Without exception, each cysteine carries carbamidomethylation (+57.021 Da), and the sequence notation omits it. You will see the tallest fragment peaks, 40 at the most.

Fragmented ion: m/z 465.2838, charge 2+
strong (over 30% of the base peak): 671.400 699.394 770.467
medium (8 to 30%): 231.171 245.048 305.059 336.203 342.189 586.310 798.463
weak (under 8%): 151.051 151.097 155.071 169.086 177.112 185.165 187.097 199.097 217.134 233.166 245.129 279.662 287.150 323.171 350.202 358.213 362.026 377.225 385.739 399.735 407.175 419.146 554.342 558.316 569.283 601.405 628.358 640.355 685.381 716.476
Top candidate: ANRPFLVL (very likely, 90%)
Mods: none | Chemical formula: C44H72N12O10 | Theoretical neutral mass: 928.5494 Da | Peptide ends: one end was not made by the enzyme
Annotation:
699.394	b6
671.400	a6
770.467	a7
798.463	b7
586.310	b5
231.171	y2
342.189	b3
350.202	b6++
217.134	int PF-CO
558.316	a5
569.283	b5-NH3
245.129	int PF
399.735	b7++
358.213	int PFL

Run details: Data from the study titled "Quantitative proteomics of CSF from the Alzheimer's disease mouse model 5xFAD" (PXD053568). Species sampled: Mus musculus. The study tests how amyloid pathology in the 5xFAD Alzheimer's disease mouse model changes the cerebrospinal fluid proteome, using an improved CSF collection method. CSF from 7-month-old 5xFAD mice and wild-type littermates (n = 5 each) was analysed by label-free LC-MS/MS with both data-dependent and data-independent acquisition. Sample conditions: material: cerebrospinal fluid. Proteins were digested with trypsin. MS instrument: Q Exactive HF | fragmentation: HCD.